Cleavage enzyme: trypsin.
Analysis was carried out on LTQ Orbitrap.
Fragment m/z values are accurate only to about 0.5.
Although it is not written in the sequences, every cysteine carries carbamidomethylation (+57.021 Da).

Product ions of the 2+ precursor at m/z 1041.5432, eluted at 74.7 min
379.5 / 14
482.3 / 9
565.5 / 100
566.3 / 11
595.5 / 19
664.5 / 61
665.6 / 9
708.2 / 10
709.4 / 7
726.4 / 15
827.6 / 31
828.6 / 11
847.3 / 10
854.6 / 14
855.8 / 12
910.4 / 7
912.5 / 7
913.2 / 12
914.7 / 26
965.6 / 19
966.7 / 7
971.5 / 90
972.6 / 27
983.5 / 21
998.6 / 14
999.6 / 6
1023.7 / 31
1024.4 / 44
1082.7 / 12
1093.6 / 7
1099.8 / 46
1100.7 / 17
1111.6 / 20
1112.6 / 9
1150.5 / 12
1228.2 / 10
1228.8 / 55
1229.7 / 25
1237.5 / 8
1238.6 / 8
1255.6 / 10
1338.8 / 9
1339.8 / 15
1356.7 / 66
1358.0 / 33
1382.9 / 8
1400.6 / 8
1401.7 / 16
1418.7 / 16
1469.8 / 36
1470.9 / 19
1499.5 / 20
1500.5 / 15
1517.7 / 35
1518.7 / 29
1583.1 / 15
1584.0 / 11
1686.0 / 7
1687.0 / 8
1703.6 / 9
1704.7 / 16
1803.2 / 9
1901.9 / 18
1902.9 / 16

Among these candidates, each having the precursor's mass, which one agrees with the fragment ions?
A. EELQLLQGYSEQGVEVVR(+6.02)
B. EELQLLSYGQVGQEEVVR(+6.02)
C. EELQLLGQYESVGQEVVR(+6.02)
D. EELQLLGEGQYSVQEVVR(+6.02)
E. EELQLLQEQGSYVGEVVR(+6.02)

E
For the b and y ions, the match counts are 14 for A, 10 for B, 10 for C, 10 for D and 23 for E.

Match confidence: 99%
Interpreted peaks: 379.5 is y3; 482.3 is b4-H2O; 565.5 is y5; 566.3 is y5 13C; 595.5 is b5-H2O; 664.5 is y6; 665.6 is y6 13C; 708.2 is b6-H2O; 726.4 is b6; 827.6 is y7; 828.6 is y7 13C; 854.6 is b7; 912.5 is y16++; 914.7 is y8; 965.6 is b8-H2O; 971.5 is y9; 972.6 is y9 13C; 983.5 is b8; 1093.6 is b9-H2O; 1099.8 is y10; 1100.7 is y10 13C; 1111.6 is b9; 1112.6 is b9 13C; 1150.5 is b10-H2O; 1228.8 is y11; 1229.7 is y11 13C; 1237.5 is b11-H2O; 1238.6 is b11-NH3; 1255.6 is b11; 1338.8 is y12-H2O; 1339.8 is y12-NH3; 1356.7 is y12; 1400.6 is b12-H2O; 1401.7 is b12-NH3; 1418.7 is b12; 1469.8 is y13; 1470.9 is y13 13C; 1517.7 is b13; 1518.7 is b13 13C; 1583.1 is y14; 1584.0 is y14 13C; 1686.0 is b15-H2O; 1687.0 is b15-H2O 13C; 1901.9 is b17; 1902.9 is b17 13C